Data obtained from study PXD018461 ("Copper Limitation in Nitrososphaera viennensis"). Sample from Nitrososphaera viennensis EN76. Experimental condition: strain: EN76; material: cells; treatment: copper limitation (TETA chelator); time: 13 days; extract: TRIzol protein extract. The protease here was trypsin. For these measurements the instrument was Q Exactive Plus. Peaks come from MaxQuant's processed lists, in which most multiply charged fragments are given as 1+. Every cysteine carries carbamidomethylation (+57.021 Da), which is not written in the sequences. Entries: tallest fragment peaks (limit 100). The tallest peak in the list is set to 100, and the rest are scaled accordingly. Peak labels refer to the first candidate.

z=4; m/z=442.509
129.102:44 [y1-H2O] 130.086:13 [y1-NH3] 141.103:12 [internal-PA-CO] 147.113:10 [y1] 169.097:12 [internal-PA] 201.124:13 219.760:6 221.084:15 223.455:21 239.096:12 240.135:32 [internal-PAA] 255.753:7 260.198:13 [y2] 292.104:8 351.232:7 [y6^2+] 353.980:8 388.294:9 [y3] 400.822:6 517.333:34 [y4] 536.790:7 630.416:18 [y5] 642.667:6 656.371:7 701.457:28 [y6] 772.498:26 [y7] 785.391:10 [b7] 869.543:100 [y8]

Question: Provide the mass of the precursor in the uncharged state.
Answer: The value is 1766.007 Da, the product of (m/z − 1.00728) and 4.

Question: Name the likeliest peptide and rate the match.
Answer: NQRLGTDLPAALEKLK (prob. 99%)